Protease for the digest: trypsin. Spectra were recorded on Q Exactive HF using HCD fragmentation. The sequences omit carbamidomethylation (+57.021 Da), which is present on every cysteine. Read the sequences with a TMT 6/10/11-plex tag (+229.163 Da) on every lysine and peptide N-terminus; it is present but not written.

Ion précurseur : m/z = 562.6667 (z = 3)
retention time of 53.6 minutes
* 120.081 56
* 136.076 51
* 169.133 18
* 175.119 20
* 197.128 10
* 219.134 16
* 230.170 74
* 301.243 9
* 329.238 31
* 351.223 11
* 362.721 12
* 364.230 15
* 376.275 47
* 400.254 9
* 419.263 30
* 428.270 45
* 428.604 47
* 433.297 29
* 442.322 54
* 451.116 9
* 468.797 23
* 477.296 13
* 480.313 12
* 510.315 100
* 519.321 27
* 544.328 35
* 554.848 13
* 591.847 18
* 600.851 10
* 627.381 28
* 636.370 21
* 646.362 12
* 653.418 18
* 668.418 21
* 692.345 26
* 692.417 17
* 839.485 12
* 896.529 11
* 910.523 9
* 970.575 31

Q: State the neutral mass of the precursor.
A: First m/z − 1.00728, then × 3: 1684.978 Da.

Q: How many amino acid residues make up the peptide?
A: It contains 13 residues.

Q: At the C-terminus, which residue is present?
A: Residue: serine (S).

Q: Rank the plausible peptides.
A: IHFPLVTYAPVIS (very high)

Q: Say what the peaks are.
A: y2 = 219.134, b2 = 480.313, b3 = 627.381, b4++ = 362.721, b5++ = 419.263, b6++ = 468.797, b7++ = 519.321, b8++ = 600.851, b9++ = 636.370, b7-H2O++ = 510.315, b8-H2O++ = 591.847, Imm-F = 120.081, Imm-Y = 136.076, cleaved tag = 230.170

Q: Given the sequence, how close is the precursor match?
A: The m/z calculates to 562.6658, so the error is +1.6 ppm.

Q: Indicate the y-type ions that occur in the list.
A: y2.

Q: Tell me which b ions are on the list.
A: b2, b3, b4, b5, b6, b7, b8 and b9.

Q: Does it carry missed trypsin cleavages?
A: No missed cleavages.